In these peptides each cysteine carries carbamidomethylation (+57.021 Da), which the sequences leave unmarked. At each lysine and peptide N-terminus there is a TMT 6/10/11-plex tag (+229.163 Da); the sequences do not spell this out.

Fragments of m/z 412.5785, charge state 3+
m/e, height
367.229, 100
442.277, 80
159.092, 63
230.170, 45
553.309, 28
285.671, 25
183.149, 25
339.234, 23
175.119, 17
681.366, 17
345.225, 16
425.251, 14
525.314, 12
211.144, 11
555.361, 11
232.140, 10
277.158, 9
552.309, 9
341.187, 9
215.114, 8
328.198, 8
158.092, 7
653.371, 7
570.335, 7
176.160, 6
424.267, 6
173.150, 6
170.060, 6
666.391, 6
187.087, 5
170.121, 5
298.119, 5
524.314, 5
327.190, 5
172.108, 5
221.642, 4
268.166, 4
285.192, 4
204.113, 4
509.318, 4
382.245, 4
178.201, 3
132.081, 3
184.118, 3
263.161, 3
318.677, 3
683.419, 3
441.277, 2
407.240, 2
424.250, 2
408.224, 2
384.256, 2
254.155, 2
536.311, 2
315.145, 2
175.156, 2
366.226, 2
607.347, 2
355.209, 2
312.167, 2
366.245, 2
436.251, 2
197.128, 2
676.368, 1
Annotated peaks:
mz,ion
175.119,y1
232.140,y2
345.225,y3
442.277,y4
221.642,y4^2
555.361,y5
683.419,y6
367.229,b1
184.118,b1^2
553.309,b2
277.158,b2^2
681.366,b3
341.187,b3^2
158.092,y1-NH3
215.114,y2-NH3
328.198,y3-NH3
424.267,y4-H2O
425.251,y4-NH3
666.391,y6-NH3
339.234,a1
525.314,a2
653.371,a3
183.149,internal-IP-CO
211.144,internal-IP
268.166,internal-PLG
315.145,internal-WQ
159.092,imm W
230.170,whole tag
Ranking:
1. HWQIPLGR 99%
Formula: C55[13C]4H91N16[15N]O12
Error: -0.1 ppm
Explained intensity: 79%
Bond coverage: 7 of 7
Protein: Aromatic-L-amino-acid decarboxylase (Ddc, O88533)
Precursor neutral mass: 1234.714 Da

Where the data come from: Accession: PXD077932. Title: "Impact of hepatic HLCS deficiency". The sample was obtained from Mus musculus. Cleaved with trypsin. Setup: Orbitrap Fusion Lumos, HCD.